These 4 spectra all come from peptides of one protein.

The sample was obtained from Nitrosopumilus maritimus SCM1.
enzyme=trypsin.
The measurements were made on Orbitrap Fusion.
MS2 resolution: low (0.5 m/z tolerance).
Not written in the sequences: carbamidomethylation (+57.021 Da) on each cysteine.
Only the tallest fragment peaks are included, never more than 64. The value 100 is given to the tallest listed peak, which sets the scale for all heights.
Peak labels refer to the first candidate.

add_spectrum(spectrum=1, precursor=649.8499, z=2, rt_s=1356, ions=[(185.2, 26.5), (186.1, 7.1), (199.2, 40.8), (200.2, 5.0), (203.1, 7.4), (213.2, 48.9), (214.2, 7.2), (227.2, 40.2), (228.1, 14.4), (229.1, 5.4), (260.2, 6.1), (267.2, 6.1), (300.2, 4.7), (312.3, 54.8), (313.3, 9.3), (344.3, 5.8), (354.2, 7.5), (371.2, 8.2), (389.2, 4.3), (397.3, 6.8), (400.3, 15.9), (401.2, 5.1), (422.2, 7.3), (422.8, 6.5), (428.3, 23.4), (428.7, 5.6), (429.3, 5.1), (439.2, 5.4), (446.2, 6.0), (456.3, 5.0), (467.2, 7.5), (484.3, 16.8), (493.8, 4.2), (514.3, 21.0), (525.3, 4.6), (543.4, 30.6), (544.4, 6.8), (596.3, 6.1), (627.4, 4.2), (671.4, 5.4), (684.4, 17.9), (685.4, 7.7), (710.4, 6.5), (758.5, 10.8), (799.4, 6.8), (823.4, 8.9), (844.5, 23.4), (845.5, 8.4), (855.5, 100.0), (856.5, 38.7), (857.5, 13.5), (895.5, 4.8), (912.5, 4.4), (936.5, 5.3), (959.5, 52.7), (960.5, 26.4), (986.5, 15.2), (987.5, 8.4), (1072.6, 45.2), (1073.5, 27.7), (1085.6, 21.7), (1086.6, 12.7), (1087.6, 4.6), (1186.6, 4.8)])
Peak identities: 199.2: a2, 227.2: b2, 312.3: a3, 400.3: y4, 401.2: y4 iso1, 422.8: y8 2+, 514.3: y5, 627.4: y6, 684.4: y7, 685.4: y7 iso1, 844.5: y8, 845.5: y8 iso1, 959.5: y9, 960.5: y9 iso1, 1072.6: y10, 1073.5: y10 iso1
Top candidate: ILIDCGINPGAR
Match probability: 0.99

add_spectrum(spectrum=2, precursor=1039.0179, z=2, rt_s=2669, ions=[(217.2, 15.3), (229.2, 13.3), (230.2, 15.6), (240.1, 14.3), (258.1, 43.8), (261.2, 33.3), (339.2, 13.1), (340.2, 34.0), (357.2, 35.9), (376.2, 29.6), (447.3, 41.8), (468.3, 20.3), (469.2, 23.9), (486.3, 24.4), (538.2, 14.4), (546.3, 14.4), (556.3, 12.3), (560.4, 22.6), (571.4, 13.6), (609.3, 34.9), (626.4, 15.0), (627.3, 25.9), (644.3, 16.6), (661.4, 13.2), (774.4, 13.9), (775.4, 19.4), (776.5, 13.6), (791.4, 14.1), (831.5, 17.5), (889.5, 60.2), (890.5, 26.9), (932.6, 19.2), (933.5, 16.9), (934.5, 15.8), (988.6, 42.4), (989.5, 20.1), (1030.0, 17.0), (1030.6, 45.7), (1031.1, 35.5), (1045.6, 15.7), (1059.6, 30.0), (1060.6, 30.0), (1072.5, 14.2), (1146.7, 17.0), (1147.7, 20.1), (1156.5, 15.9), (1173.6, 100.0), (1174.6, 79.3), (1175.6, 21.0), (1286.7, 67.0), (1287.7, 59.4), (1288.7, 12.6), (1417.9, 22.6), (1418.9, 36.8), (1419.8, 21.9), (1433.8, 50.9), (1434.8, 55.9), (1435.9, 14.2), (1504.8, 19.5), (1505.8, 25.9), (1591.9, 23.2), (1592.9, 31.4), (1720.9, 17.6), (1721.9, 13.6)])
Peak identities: 230.2: a2, 240.1: b2-H2O, 258.1: b2, 261.2: y3, 339.2: b3-H2O, 340.2: b3-NH3, 357.2: b3, 376.2: y4, 447.3: y5, 468.3: b4-H2O, 469.2: b4-NH3, 486.3: b4, 556.3: b5-NH3, 560.4: y6, 626.4: b6-H2O, 627.3: b6-NH3, 644.3: b6, 661.4: y7, 774.4: b7-NH3, 775.4: y8, 791.4: b7, 889.5: y9, 890.5: y9 iso1, 988.6: y10, 989.5: y10 iso1, 1030.0: precursor-H2O 2+, 1059.6: y11, 1072.5: b10-NH3, 1156.5: y12-NH3, 1173.6: y12, 1174.6: y12 iso1, 1286.7: y13, 1287.7: y13 iso1, 1433.8: y14, 1434.8: y14 iso1, 1504.8: y15, 1591.9: y16, 1720.9: y17, 1721.9: y17 iso1
Top candidate: QEVESAFINAVNNTLADGGK
Match probability: 0.99

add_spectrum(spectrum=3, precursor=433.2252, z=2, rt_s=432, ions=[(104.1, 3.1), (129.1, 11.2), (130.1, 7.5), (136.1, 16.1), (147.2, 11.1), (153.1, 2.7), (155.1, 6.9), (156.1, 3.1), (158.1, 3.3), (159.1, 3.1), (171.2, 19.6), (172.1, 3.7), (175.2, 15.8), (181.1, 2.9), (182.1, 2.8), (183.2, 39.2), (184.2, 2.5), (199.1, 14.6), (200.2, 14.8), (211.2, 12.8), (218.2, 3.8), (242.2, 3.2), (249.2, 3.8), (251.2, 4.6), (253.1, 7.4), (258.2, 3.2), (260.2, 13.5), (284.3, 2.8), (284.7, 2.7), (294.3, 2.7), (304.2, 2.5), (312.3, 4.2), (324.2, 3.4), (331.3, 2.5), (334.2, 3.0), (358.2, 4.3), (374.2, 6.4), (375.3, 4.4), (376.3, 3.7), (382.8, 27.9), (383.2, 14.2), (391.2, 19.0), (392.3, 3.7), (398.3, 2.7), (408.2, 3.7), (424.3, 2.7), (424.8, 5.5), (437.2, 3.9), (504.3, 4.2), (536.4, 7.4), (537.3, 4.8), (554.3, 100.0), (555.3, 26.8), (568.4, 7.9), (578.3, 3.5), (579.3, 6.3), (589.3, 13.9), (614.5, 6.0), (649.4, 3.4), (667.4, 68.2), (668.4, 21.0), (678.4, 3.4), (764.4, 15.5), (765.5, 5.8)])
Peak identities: 136.1: imm. Y, 158.1: y1-NH3, 171.2: a2, 175.2: y1, 181.1: b2-H2O, 199.1: b2, 284.3: a3, 294.3: b3-H2O, 304.2: y2, 312.3: b3, 382.8: y6 2+, 391.2: y3, 392.3: y3 iso1, 536.4: y4-H2O, 554.3: y4, 555.3: y4 iso1, 649.4: y5-H2O, 667.4: y5, 668.4: y5 iso1, 764.4: y6, 765.5: y6 iso1
Top candidate: TPIYSER
Match probability: 0.99

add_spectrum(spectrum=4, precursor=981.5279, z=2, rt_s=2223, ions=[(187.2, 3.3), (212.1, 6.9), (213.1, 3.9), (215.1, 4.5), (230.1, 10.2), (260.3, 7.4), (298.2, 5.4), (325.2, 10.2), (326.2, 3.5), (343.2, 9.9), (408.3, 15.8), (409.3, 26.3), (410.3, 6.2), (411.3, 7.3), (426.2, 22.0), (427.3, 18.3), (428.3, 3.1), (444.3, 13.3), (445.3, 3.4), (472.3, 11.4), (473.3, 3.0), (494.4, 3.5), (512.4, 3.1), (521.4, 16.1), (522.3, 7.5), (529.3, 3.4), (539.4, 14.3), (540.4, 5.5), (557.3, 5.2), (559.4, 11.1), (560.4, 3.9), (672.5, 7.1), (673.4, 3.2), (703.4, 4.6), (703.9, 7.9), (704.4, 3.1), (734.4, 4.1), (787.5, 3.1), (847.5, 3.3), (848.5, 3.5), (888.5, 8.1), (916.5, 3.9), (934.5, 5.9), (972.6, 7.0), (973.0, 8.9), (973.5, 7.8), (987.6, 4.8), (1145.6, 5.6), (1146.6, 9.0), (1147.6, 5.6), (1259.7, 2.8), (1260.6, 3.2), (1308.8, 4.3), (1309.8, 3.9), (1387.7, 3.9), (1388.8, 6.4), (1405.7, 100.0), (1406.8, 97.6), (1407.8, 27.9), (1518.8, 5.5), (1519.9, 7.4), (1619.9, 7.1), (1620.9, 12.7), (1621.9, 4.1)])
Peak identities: 212.1: b2-H2O, 230.1: b2, 260.3: y2, 325.2: b3-H2O, 343.2: b3, 426.2: b4-H2O, 444.3: b4, 445.3: b4 iso1, 472.3: y4, 473.3: y4 iso1, 494.4: y9 2+, 529.3: a5, 539.4: b5-H2O, 557.3: b5, 559.4: y5, 560.4: y5 iso1, 672.5: y6, 673.4: y6 iso1, 703.4: y13 2+, 787.5: y7, 888.5: y8, 972.6: precursor-H2O 2+, 987.6: y9, 1145.6: y11, 1308.8: y12, 1309.8: y12 iso1, 1387.7: y13-H2O, 1388.8: y13-NH3, 1405.7: y13, 1406.8: y13 iso1, 1518.8: y14, 1619.9: y15
Top candidate: QTITLPYGTVTDISPDIK
Match probability: 0.99

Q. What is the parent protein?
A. Transcription termination factor FttA (fttA, A9A2U6).

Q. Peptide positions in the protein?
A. ILIDCGINPGAR (214-225), TPIYSER (299-305), QTITLPYGTVTDISPDIK (313-330), QEVESAFINAVNNTLADGGK (400-419).

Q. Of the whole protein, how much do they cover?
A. Sequence coverage is 9% (57 of 646 residues).